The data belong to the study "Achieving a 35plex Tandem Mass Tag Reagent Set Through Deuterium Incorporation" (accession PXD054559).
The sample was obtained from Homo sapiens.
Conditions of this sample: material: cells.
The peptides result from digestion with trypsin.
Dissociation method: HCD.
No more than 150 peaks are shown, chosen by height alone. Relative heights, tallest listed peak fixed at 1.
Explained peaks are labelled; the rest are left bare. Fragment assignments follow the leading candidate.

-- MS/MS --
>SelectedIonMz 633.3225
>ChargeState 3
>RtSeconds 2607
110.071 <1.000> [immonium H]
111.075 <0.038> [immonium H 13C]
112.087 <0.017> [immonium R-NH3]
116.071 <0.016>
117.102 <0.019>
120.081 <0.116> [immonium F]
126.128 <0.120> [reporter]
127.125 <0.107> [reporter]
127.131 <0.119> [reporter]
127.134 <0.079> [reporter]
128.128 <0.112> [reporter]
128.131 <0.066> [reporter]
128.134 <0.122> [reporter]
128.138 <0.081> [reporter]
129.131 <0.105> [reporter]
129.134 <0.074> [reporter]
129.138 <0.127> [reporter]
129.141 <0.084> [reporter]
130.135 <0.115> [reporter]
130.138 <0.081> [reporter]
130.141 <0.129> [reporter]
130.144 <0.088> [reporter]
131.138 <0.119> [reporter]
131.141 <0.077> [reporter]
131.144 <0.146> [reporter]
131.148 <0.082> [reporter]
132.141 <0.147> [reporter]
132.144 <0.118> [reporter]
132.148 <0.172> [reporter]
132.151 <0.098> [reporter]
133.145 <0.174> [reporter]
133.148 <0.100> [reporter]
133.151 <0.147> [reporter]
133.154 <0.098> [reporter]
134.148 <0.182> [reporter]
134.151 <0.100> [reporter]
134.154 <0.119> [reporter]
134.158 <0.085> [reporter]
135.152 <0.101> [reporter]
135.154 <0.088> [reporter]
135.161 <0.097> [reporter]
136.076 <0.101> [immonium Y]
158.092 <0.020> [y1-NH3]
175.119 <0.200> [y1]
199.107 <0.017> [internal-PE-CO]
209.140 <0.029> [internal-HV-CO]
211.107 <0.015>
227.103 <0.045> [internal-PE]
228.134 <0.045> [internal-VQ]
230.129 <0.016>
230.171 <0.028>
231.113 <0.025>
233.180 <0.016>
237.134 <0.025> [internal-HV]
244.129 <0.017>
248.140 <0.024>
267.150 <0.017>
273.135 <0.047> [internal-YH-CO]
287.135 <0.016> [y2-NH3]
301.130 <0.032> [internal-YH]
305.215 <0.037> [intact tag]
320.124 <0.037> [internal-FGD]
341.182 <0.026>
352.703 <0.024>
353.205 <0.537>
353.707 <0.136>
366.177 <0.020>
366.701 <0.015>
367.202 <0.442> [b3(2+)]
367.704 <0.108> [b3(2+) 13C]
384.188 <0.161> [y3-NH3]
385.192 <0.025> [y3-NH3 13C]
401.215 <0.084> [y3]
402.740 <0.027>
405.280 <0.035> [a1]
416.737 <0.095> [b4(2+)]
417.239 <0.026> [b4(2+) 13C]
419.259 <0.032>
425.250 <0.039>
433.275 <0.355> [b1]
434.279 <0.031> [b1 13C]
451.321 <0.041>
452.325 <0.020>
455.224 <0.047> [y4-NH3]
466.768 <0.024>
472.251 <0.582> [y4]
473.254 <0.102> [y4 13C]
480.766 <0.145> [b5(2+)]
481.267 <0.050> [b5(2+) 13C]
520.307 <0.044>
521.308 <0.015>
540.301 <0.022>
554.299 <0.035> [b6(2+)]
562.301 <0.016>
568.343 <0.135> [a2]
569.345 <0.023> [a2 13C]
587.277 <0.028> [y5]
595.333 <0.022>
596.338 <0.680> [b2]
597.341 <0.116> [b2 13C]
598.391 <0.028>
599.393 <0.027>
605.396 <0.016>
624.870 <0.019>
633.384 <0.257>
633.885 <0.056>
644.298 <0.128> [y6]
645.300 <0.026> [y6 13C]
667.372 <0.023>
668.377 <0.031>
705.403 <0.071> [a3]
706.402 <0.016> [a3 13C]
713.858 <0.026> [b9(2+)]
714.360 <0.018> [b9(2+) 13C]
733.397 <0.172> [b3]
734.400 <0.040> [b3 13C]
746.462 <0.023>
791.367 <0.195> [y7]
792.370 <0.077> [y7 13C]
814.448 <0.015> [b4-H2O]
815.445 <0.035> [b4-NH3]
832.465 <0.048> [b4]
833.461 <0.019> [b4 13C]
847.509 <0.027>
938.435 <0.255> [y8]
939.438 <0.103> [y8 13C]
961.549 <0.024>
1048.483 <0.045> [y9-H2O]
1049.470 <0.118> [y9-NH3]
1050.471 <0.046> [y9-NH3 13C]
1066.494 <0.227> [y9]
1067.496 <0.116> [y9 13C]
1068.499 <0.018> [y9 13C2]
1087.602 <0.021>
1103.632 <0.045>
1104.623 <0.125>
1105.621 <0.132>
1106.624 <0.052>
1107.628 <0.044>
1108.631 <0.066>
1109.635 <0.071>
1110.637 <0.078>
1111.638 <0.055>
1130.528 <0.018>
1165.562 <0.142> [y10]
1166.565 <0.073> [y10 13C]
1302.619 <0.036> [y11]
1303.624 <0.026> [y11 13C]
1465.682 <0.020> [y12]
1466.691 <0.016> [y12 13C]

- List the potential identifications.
  (tmtpro)-QYHVQFFGDAPER, probability 0.99

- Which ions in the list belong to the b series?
  b1, b2, b3, b4, b5, b6 and b9.

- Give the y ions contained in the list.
  y1, y3, y4, y5, y6, y7, y8, y9, y10, y11 and y12.